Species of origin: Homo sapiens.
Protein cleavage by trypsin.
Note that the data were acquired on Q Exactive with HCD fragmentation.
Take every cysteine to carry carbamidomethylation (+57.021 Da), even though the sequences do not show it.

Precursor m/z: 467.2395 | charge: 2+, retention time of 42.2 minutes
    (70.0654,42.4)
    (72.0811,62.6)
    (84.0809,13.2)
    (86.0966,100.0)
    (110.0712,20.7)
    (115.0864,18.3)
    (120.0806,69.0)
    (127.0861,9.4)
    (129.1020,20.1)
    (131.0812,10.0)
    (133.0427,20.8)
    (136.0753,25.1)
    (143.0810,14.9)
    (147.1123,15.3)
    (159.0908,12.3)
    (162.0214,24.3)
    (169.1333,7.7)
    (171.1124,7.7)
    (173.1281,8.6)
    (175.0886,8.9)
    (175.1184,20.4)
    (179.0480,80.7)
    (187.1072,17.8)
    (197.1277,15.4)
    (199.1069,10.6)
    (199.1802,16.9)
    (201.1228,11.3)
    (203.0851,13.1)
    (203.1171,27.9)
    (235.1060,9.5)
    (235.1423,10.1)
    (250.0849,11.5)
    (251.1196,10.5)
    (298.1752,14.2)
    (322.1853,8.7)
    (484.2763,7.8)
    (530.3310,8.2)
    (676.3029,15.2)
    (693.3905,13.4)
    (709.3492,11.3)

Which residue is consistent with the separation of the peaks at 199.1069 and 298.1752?
The difference is 99.0683, which corresponds to valine (V), residue mass 99.0684.

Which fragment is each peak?
Imm-L/I at 86.10, y1 at 179.05, Imm-V at 72.08, Imm-P at 70.07, Imm-C(cam) at 133.04, b3 at 298.18, y2 at 250.08, b2 at 199.11, b5 at 484.28, a2 at 171.11

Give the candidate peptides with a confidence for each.
TPVVSISAC (confidence 99%)